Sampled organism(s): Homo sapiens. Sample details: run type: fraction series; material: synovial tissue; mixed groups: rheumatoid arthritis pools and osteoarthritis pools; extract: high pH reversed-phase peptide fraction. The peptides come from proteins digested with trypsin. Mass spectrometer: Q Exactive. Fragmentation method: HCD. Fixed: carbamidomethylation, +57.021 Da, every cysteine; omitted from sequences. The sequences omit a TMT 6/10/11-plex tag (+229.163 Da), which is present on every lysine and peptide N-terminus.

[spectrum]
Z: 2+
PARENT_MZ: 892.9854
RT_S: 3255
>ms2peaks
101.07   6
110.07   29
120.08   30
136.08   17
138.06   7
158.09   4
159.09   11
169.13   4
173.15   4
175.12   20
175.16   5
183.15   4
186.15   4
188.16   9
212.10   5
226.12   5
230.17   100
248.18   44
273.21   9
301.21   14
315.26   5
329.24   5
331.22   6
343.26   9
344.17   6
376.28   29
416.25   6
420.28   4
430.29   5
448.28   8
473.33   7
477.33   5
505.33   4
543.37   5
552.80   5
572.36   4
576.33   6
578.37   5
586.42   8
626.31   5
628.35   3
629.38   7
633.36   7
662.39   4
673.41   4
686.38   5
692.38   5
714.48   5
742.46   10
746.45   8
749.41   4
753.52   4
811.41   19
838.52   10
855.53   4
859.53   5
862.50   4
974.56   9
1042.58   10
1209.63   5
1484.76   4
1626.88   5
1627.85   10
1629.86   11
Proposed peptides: {"AFQGLLDTYSVWR": "very high"}
Mods: only the fixed ones
Calculated monoisotopic mass: 1783.9460 Da
Precursor mass error: +5.7 ppm
Intensity explained: 46%
Bond coverage: 8 of 12
From protein: Nicotinate phosphoribosyltransferase (NAPRT, Q6XQN6)
Taxon: Homo sapiens
Observed mass: 1783.956 Da
Order taken from the database: T8-W12
Interpreted peaks: 175.12 y1 +R; 811.41 y6; 1209.63 y10; 1484.76 y12 +FQ; 301.21 b1 +A; 448.28 b2 +F; 576.33 b3 +Q; 633.36 b4 +G; 746.45 b5 +L; 859.53 b6 +L; 974.56 b7 +D; 158.09 y1-NH3; 344.17 y2-NH3; 273.21 a1; 420.28 a2; 101.07 Q immonium; 120.08 F immonium; 136.08 Y immonium; 159.09 W immonium; 230.17 tag ion